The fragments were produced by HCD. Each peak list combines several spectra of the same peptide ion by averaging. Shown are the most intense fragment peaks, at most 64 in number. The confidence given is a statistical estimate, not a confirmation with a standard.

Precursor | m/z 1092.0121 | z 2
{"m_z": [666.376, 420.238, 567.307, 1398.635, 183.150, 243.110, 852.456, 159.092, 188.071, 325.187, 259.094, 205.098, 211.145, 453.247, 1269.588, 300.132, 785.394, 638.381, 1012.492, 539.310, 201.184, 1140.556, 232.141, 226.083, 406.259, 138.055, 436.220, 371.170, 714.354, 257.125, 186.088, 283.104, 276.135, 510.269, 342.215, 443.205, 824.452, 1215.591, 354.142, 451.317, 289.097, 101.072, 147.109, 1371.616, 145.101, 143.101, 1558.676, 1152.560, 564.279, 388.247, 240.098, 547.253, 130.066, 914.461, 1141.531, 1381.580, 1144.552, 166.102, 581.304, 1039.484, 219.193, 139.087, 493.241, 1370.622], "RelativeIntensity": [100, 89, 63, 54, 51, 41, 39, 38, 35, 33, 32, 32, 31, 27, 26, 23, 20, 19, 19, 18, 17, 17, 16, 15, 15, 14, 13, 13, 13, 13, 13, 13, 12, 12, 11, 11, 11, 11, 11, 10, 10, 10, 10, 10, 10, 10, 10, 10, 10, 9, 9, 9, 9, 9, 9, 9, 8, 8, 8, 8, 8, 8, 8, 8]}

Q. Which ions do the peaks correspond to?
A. 205.098 [y1 +W], 276.135 [y2 +A], 785.394 [y7], 420.238 [b1 +[+304.2054]-D], 567.307 [b2 +F], 666.376 [b3 +V], 852.456 [b4 +W], 1012.492 [b5 +C[+57.0215]], 1140.556 [b6 +Q], 1269.588 [b7 +E], 1398.635 [b8 +E], 443.205 [y4-H2O], 539.310 [a2], 638.381 [a3], 824.452 [a4], 1370.622 [a8], 183.150 [internal PL-CO], 186.088 [internal QG], 211.145 [internal PL], 243.110 [internal NQ], 257.125 [internal QGA], 259.094 [internal EE], 289.097 [internal C[+57.0215]Q], 300.132 [internal NQG], 325.187 [internal PLN], 371.170 [internal NQGA], 453.247 [internal PLNQ], 510.269 [internal PLNQG], 581.304 [internal PLNQGA], 101.072 [imm(Q)], 159.092 [imm(W)], 1371.616 [a8 iso1]

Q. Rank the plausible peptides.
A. [+304.2054]-DFVWC[+57.0215]QEEPLNQGAW
Certainty: 99%